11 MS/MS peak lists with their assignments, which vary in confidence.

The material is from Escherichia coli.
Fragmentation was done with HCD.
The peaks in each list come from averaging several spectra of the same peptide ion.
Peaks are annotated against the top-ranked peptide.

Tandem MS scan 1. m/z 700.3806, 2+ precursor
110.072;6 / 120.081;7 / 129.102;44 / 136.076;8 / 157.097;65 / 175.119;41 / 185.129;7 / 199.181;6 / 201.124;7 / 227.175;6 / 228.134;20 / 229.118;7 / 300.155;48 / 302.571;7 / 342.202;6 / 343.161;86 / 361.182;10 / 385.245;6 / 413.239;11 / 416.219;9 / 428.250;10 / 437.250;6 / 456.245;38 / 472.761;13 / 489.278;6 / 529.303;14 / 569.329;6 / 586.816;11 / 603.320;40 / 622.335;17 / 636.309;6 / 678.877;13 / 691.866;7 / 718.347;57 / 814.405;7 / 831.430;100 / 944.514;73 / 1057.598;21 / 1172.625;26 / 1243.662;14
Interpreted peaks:
- y(1), 175.119
- y(3), 361.182
- y(4), 489.278
- y(5), 603.320
- y(6), 718.347
- y(7), 831.430
- y(7)^2, 416.219
- y(8), 944.514
- y(8)^2, 472.761
- y(9), 1057.598
- y(9)^2, 529.303
- y(10), 1172.625
- y(10)^2, 586.816
- y(11), 1243.662
- y(11)^2, 622.335
- b(1), 157.097
- b(2), 228.134
- b(3), 343.161
- b(4), 456.245
- b(5), 569.329
- y(7)-NH3, 814.405
- a(1), 129.102
- a(4), 428.250
- precursor-NH3^2, 691.866
- LL-CO internal, 199.181
- DL-CO internal, 201.124
- LL internal, 227.175
- DL internal, 229.118
- ADL internal, 300.155
- DLL internal, 342.202
- ADLL internal, 413.239
Leading candidate: [Carbamyl]-LADLLLDNKADR
Chance of being right: 0.99
PTMs: carbamylation on the N-terminus
Explained intensity: 93%
Residues whose order the peaks leave open: A10-D11

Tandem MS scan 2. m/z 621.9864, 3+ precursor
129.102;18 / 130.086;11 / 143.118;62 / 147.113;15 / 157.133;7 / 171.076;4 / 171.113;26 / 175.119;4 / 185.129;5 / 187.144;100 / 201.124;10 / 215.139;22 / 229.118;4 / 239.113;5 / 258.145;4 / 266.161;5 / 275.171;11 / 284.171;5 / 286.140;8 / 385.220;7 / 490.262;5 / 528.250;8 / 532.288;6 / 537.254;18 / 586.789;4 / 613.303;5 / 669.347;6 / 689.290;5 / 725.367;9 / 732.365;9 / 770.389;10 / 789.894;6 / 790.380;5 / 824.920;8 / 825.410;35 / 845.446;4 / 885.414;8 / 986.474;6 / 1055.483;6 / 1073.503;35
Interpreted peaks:
- y(1), 147.113
- y(3), 275.171
- y(5), 490.262
- y(13)^2, 725.367
- y(14)^2, 789.894
- y(15)^2, 825.410
- b(2), 215.139
- y(1)-H2O, 129.102
- y(1)-NH3, 130.086
- y(2)-NH3, 201.124
- y(3)-NH3, 258.145
- a(2), 187.144
- LA-CO internal, 157.133
- LA internal, 185.129
- VE internal, 229.118
- RVE internal, 385.220
Leading candidate: TLAEGQRVEF[Deamidated]EITNGAK
Chance of being right: 0.90
PTMs: deamidation on F10
Explained intensity: 50%
Residues whose order the peaks leave open: T1-L2, G5-I12, T13-N14, G15-A16

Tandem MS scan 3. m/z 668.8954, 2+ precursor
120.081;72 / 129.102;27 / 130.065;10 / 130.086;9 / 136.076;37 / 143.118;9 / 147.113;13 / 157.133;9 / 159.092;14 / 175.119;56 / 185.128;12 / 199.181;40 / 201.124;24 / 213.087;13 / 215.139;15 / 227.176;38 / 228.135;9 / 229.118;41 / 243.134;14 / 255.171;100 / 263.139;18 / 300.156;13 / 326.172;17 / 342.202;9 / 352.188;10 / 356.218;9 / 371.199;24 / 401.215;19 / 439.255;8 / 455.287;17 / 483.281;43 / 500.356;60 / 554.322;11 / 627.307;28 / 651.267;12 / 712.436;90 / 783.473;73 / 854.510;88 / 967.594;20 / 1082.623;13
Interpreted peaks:
- y(1), 175.119
- y(4), 500.356
- y(6), 712.436
- y(7), 783.473
- y(8), 854.510
- y(9), 967.594
- y(10), 1082.623
- b(2), 255.171
- b(4), 483.281
- b(5), 554.322
- b(3)-H2O, 352.188
- a(2), 227.176
- a(3), 342.202
- a(4), 455.287
- LA-CO internal, 157.133
- LA internal, 185.128
- LD-CO internal, 201.124
- PD internal, 213.087
- LD internal, 229.118
- DLA internal, 300.156
- PDI internal, 326.172
- PDII internal, 439.255
Leading candidate: [Formyl]-LLDLAAPDIIVR
Chance of being right: 0.99
PTMs: formylation on the N-terminus
Explained intensity: 67%
Residues whose order the peaks leave open: L1-L2, P7-D8, I9-V11

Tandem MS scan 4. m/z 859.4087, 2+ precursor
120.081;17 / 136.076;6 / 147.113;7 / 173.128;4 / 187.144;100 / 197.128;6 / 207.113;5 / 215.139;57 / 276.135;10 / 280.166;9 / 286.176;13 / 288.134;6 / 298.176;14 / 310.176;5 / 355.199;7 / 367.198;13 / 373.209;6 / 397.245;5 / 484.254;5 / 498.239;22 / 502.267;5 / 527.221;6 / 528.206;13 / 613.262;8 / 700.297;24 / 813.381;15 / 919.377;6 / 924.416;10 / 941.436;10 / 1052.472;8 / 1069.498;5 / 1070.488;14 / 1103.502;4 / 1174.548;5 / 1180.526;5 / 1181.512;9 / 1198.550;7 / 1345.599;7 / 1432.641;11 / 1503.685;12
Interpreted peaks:
- y(1), 147.113
- y(2), 310.176
- y(3), 367.198
- y(4), 498.239
- y(5), 613.262
- y(6), 700.297
- y(7), 813.381
- y(8), 941.436
- y(9), 1070.488
- y(10), 1198.550
- y(11), 1345.599
- y(12), 1432.641
- y(13), 1503.685
- b(2), 215.139
- b(3), 286.176
- b(4), 373.209
- y(8)-NH3, 924.416
- y(9)-H2O, 1052.472
- y(10)-H2O, 1180.526
- y(10)-NH3, 1181.512
- b(2)-H2O, 197.128
- b(4)-H2O, 355.199
- b(5)-H2O, 502.267
- a(2), 187.144
- FQ internal, 276.135
- F immonium, 120.081
- Y immonium, 136.076
Leading candidate: TIASFQQ[Deamidated]QLSDMGYK
Chance of being right: 0.75
Lower-ranked matches: TIASFQ[Deamidated]QQLSDMGYK - 0.20
Too few site-determining ions to place the modification firmly.

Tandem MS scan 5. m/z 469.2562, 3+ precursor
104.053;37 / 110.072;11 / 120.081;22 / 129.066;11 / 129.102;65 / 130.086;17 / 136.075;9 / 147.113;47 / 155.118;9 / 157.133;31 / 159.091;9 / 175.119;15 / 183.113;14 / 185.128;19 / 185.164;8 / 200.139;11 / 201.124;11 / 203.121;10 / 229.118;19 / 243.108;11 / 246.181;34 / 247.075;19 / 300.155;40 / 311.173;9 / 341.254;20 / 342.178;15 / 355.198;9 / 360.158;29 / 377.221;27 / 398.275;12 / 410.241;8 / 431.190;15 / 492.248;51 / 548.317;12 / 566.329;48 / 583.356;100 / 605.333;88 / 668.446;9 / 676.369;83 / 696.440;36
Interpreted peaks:
- y(1), 147.113
- y(2), 246.181
- y(3), 377.221
- y(4), 492.248
- b(3), 341.254
- b(4), 398.275
- b(6), 583.356
- b(7), 696.440
- y(1)-H2O, 129.102
- y(1)-NH3, 130.086
- b(6)-NH3, 566.329
- a(7), 668.446
- GA internal, 129.066
- IA-CO internal, 157.133
- IA internal, 185.128
- GAN internal, 243.108
- DM internal, 247.075
- VGAN internal, 342.178
- M immonium, 104.053
Leading candidate: KLVGANIAM[Oxidation]DMVK
Chance of being right: 0.99
PTMs: oxidation on M9
Explained intensity: 58%
Residues whose order the peaks leave open: K1-V3, A5-N6, A8-M9

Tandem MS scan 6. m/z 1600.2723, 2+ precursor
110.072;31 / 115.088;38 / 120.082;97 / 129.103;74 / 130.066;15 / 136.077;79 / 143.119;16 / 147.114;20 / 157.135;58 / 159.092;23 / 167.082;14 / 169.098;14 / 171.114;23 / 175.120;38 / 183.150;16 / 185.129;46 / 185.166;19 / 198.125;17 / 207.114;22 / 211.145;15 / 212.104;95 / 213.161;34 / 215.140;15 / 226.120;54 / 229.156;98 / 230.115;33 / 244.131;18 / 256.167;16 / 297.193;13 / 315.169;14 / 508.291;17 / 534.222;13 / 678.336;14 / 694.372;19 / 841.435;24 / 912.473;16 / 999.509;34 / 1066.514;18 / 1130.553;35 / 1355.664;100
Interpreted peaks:
- y(1), 175.120
- y(4), 508.291
- y(5), 694.372
- y(6), 841.435
- y(7), 912.473
- y(8), 999.509
- y(9), 1130.553
- y(11), 1355.664
- b(2), 185.129
- b(3), 256.167
- a(2), 157.135
- AV-CO internal, 143.119
- AV internal, 171.114
- IP-CO internal, 183.150
- PQ-CO internal, 198.125
- IP internal, 211.145
- PN internal, 212.104
- PQ internal, 226.120
- AAT internal, 244.131
- KGE internal, 315.169
- F immonium, 120.082
- Y immonium, 136.077
- W immonium, 159.092
Leading candidate: IAATM[Oxidation]ENAQKGEIM[Oxidation]PNIPQMSAFWYAVR
Chance of being right: 0.90
PTMs: oxidation on M5 and oxidation on M14
Explained intensity: 64%
Residues whose order the peaks leave open: I1-A2, T4-I17, P18-Q19, Y25-V27

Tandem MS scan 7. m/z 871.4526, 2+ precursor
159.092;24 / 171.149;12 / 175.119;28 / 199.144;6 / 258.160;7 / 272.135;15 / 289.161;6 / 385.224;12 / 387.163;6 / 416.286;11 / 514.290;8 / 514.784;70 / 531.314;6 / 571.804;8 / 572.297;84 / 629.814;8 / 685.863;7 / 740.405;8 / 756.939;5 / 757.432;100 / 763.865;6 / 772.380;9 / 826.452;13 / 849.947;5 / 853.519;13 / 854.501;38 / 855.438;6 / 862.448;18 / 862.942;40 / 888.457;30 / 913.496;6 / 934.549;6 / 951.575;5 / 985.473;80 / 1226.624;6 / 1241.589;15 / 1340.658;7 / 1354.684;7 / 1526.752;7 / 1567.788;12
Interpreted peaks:
- y(1), 175.119
- y(2), 289.161
- y(6), 757.432
- y(8)^2, 514.784
- y(9)^2, 572.297
- y(10)^2, 629.814
- y(12)^2, 772.380
- b(2), 199.144
- b(3), 385.224
- b(8), 985.473
- b(10), 1226.624
- b(11), 1354.684
- b(13), 1567.788
- y(2)-NH3, 272.135
- y(6)-NH3, 740.405
- y(7)-NH3, 855.438
- y(10)-NH3, 1241.589
- y(11)-NH3, 1340.658
- y(12)-NH3^2, 763.865
- a(2), 171.149
- precursor-H2O^2, 862.448
- precursor-NH3^2, 862.942
- DDR internal, 387.163
- W immonium, 159.092
Leading candidate: VVWVDDRN[Deamidated]QIQVNR
Chance of being right: 0.99
PTMs: deamidation on N8
Explained intensity: 77%
Residues whose order the peaks leave open: R7-N8, Q9-I10

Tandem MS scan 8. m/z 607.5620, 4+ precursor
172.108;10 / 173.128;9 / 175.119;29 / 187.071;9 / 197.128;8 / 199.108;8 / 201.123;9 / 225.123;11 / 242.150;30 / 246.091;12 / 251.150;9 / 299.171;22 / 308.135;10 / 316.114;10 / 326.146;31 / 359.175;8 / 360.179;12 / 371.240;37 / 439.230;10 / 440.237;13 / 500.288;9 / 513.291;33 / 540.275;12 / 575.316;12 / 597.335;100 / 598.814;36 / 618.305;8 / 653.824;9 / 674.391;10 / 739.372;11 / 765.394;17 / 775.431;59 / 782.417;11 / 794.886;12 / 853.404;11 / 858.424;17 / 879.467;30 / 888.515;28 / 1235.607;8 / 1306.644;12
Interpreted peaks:
- y(1), 175.119
- y(3), 371.240
- y(4), 500.288
- y(5), 597.335
- y(5)^2, 299.171
- y(7), 782.417
- y(8), 879.467
- y(8)^2, 440.237
- y(10)^2, 540.275
- b(2), 242.150
- b(12)^2, 739.372
- y(7)-NH3, 765.394
- b(2)-NH3, 225.123
- AD internal, 187.071
- PV internal, 197.128
- LH internal, 251.150
- ADE internal, 316.114
Leading candidate: LQADEVQLHQK[Carboxymethyl]EAPGQPEPVR
Chance of being right: 0.90
PTMs: carboxymethylation on K11
Explained intensity: 50%
Residues whose order the peaks leave open: L1-Q2, A3-K11, G15-Q16, P19-V20

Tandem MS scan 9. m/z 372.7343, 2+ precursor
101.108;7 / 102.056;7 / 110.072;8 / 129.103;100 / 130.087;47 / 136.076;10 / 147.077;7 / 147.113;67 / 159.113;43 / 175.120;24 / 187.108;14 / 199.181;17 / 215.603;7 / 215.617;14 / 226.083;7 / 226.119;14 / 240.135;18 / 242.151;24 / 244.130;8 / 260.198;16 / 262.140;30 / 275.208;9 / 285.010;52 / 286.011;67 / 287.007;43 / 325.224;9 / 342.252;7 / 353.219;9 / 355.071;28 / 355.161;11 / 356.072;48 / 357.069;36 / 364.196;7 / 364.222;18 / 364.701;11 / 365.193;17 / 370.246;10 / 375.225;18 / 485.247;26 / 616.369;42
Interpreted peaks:
- y(1), 147.113
- y(2), 262.140
- y(3), 375.225
- y(6), 616.369
- b(4), 370.246
- y(1)-H2O, 129.103
- y(1)-NH3, 130.087
- y(2)-H2O, 244.130
- b(3)-NH3, 240.135
- b(4)-NH3, 353.219
- a(1), 101.108
- a(4), 342.252
- precursor-NH3^2, 364.222
- GAI internal, 242.151
Leading candidate: KGAIIDK
Chance of being right: 0.99
PTMs: none
Explained intensity: 42%
Residues whose order the peaks leave open: G2-I4

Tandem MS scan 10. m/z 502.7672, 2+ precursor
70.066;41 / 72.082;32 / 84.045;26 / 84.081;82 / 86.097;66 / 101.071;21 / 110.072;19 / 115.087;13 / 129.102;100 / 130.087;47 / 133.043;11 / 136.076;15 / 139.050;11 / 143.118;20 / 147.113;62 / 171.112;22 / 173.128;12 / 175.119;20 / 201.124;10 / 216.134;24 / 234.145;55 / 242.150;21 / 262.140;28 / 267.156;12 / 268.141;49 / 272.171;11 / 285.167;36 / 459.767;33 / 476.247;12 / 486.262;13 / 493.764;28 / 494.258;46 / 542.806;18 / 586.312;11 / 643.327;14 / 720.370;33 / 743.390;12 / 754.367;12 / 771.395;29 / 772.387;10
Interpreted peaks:
- y(1), 147.113
- y(2), 234.145
- y(5), 476.247
- y(7), 720.370
- b(2), 285.167
- b(5), 586.312
- b(6), 643.327
- b(7), 771.395
- y(1)-H2O, 129.102
- y(1)-NH3, 130.087
- y(2)-H2O, 216.134
- b(2)-H2O, 267.156
- b(2)-NH3, 268.141
- b(7)-NH3, 754.367
- a(1), 101.071
- a(7), 743.390
- precursor-H2O^2, 493.764
- precursor-NH3^2, 494.258
- P immonium, 70.066
- Q-NH3 immonium, 84.045
- K-NH3 immonium, 84.081
- b(7) iso1, 772.387
Leading candidate: QRPFGGQSK
Chance of being right: 0.99
PTMs: none
Explained intensity: 67%
Residues whose order the peaks leave open: Q1-R2, P3-F4

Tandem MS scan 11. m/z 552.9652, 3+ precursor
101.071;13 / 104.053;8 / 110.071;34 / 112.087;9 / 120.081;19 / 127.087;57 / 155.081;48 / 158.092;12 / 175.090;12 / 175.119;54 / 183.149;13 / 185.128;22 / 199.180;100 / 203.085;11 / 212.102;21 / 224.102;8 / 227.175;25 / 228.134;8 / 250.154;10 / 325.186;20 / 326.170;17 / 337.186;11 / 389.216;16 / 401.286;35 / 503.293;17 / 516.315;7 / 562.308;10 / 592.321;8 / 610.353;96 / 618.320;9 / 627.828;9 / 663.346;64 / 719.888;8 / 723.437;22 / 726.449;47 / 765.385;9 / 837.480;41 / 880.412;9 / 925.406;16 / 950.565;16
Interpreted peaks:
- y(1), 175.119
- y(3), 401.286
- y(4), 516.315
- y(6), 726.449
- b(2), 227.175
- y(1)-NH3, 158.092
- a(2), 199.180
- PID internal, 326.170
- M immonium, 104.053
- R-NH3 immonium, 112.087
Leading candidate: LIAMAENM[Carbamidomethyl]PIDILR
Chance of being right: 0.45
Lower-ranked matches: LIAM[Carbamidomethyl]AENMPIDILR - 0.35; LIAMAE[Carbamidomethyl]NMPIDILR - 0.05
Too few site-determining ions to place the modification firmly.